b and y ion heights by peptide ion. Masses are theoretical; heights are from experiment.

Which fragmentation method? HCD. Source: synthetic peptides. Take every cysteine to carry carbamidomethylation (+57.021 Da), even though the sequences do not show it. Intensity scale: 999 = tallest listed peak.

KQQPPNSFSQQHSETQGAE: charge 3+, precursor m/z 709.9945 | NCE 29
148.060;999 (y1+)
955.443;529 (b17++)
219.098;300 (y2+)
990.962;270 (b18++)
385.219;240 (b3+)
926.932;240 (b16++)
862.903;210 (b15++)
812.379;180 (b14++)
276.119;110 (y3+)
704.342;100 (b12++)
780.400;60 (b7+)
257.161;50 (b2+)
872.382;50 (y16++)
390.704;30 (b7++)
404.178;30 (y4+)
635.812;30 (b11++)
693.368;30 (b6+)
747.858;30 (b13++)
482.272;20 (b4+)

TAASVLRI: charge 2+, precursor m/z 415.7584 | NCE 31
658.425;999 (y6+)
173.092;509 (b2+)
587.388;470 (y5+)
401.287;140 (y3+)
500.355;140 (y4+)
729.462;140 (y7+)
244.129;50 (b3+)
288.203;50 (y2+)

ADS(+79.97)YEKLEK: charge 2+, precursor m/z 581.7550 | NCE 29
809.440;999 (y6+)
147.113;959 (y1+)
646.377;749 (y5+)
389.239;569 (y3+)
517.334;569 (y4+)
488.723;539 (y7++)
187.071;519 (b2+)
276.155;480 (y2+)
546.236;320 (y8++)
976.439;280 (y7+)
1016.397;280 (b8+)
354.070;230 (b3+)
646.176;170 (b5+)
774.271;120 (b6+)
405.224;100 (y6++)

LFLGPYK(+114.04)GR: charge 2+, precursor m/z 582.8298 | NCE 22
452.754;999 (y7++)
791.416;879 (y6+)
261.160;809 (b2+)
904.500;519 (y7+)
734.394;440 (y5+)
526.288;250 (y8++)
374.244;230 (b3+)
396.212;160 (y6++)
367.701;130 (y5++)
431.265;120 (b4+)
232.140;70 (y2+)
933.519;40 (b7+)
474.278;30 (y3+)
1051.568;30 (y8+)
175.119;20 (y1+)
637.342;20 (y4+)
691.381;10 (b6+)

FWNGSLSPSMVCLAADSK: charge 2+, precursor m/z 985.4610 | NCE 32
1178.554;999 (y11+)
1265.586;679 (y12+)
764.361;390 (y7+)
334.155;370 (b2+)
491.246;210 (y5+)
1378.671;200 (y13+)
420.209;190 (y4+)
863.429;180 (y8+)
1522.724;180 (y15+)
234.145;170 (y2+)
1636.767;160 (y16+)
604.330;140 (y6+)
349.172;110 (y3+)
1081.502;90 (y10+)
994.470;80 (y9+)
1465.703;80 (y14+)
592.251;70 (b5+)
448.198;60 (b3+)
505.219;60 (b4+)
147.113;50 (y1+)
589.781;30 (y11++)
705.336;30 (b6+)
792.367;30 (b7+)

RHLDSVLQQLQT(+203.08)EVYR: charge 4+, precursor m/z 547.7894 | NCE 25
539.294;999 (b9++)
821.463;490 (b7+)
475.264;470 (b8++)
708.379;450 (b6+)
595.836;340 (b10++)
411.235;290 (b7++)
949.521;210 (b8+)
566.293;160 (y4+)
338.182;150 (y2+)
437.251;150 (y3+)
659.865;140 (b11++)
1077.580;140 (b9+)
354.693;130 (b6++)
175.119;50 (y1+)
317.179;50 (b8+++)
407.251;50 (b3+)
609.310;50 (b5+)
1190.664;50 (b10+)

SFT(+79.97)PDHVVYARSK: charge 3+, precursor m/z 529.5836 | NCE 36
723.415;999 (y6+)
624.346;719 (y5+)
480.275;450 (y8++)
822.483;300 (y7+)
586.315;230 (y10++)
235.108;170 (b2+)
461.283;170 (y4+)
959.542;170 (y8+)
147.113;50 (y1+)
234.145;50 (y2+)
416.122;50 (b3+)
537.788;50 (y9++)
765.260;50 (b6+)
1074.569;40 (y9+)
362.211;30 (y6++)
390.246;30 (y3+)
312.677;20 (y5++)
383.134;20 (b6++)
411.745;10 (y7++)
1171.622;10 (y10+)

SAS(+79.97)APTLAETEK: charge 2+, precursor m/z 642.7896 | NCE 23
888.467;999 (y8+)
444.737;150 (y8++)
577.283;130 (y5+)
159.076;120 (b2+)
1126.503;110 (y10+)
959.504;100 (y9+)
506.246;80 (y4+)
326.075;60 (b3+)
377.203;60 (y3+)
791.415;50 (y7+)
690.367;40 (y6+)
563.755;30 (y10++)
147.113;20 (y1+)
397.112;20 (b4+)
276.155;10 (y2+)

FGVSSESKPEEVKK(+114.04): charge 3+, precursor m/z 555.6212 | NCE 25
681.349;999 (y11++)
759.394;370 (y13++)
637.833;290 (y10++)
730.883;250 (y12++)
205.097;230 (b2+)
304.166;100 (b3+)
843.457;80 (y6+)
529.796;70 (y8++)
594.317;60 (y9++)
422.232;50 (y6++)
261.156;40 (y1+)
391.198;30 (b4+)
389.251;20 (y2+)
486.280;10 (y7++)
488.319;10 (y3+)
617.362;10 (y4+)

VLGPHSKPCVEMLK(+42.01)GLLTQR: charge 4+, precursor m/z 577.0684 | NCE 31
687.415;999 (y6+)
517.309;909 (y4+)
404.225;719 (y3+)
668.331;490 (b12++)
724.873;450 (b13++)
838.437;360 (b15++)
602.811;160 (b11++)
175.119;120 (y1+)
303.178;110 (y2+)
630.393;110 (y5+)
857.520;110 (y7+)
809.926;70 (b14++)
894.979;70 (b16++)
213.160;60 (b2+)
429.264;60 (y7++)
745.397;60 (y12++)
719.420;50 (b7+)
259.158;40 (y4++)
504.293;40 (b5+)
559.293;40 (b15+++)
488.755;20 (b9++)
596.988;20 (b16+++)
1075.572;20 (b10+)
1204.614;20 (b11+)
1335.655;10 (b12+)
1448.739;10 (b13+)

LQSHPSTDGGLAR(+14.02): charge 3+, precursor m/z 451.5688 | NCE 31
887.458;999 (y9+)
487.299;410 (y5+)
444.233;250 (y9++)
602.326;220 (y6+)
189.135;210 (y1+)
790.405;180 (y8+)
260.172;170 (y2+)
620.307;160 (y12++)
703.373;140 (y7+)
242.150;130 (b2+)
466.241;130 (b4+)
512.762;110 (y10++)
556.278;80 (y11++)
430.277;60 (y4+)
373.256;50 (y3+)

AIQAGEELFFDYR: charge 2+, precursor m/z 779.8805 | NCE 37
338.182;999 (y2+)
1246.574;310 (y10+)
1175.537;280 (y9+)
313.187;170 (b3+)
747.346;170 (y5+)
860.430;150 (y6+)
175.119;140 (y1+)
989.473;140 (y7+)
185.128;120 (b2+)
600.278;80 (y4+)
453.209;70 (y3+)
1374.632;60 (y11+)
1118.515;50 (y8+)
384.224;30 (b4+)